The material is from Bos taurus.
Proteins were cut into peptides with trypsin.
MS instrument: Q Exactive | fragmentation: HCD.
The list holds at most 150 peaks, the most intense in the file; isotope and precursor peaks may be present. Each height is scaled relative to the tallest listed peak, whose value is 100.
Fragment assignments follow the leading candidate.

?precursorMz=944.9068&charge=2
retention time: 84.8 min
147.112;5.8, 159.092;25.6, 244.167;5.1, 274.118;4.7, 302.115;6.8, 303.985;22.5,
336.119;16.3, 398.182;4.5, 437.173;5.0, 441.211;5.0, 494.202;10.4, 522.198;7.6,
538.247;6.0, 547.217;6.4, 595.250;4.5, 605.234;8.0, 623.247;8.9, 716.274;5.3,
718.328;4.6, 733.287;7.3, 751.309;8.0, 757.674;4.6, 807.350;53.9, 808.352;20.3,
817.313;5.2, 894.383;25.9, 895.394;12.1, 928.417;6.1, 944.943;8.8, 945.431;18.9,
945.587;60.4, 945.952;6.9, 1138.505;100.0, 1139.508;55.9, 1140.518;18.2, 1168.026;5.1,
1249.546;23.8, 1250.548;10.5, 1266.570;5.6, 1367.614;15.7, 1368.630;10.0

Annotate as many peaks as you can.
y10+ = 1138.505, y10+ M+1 = 1139.508, y7+ = 807.350, y8+ = 894.383, immonium W = 159.092, y11-NH3+ = 1249.546, y7+ M+1 = 808.352, y10+ M+2 = 1140.518, b3+ = 336.119, y12+ = 1367.614, y8+ M+1 = 895.394, y11-NH3+ M+1 = 1250.548, a4+ = 494.202, b5+ = 623.247, b6+ = 751.309, b5-H2O+ = 605.234, b4+ = 522.198, b6-H2O+ = 733.287, internal DW = 302.115, y4+ = 538.247, y1+ = 147.112, y11+ = 1266.570, internal DW-CO = 274.118, a5+ = 595.250

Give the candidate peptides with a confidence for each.
GYDWTQPFSPGDDEFK
Match confidence: near certain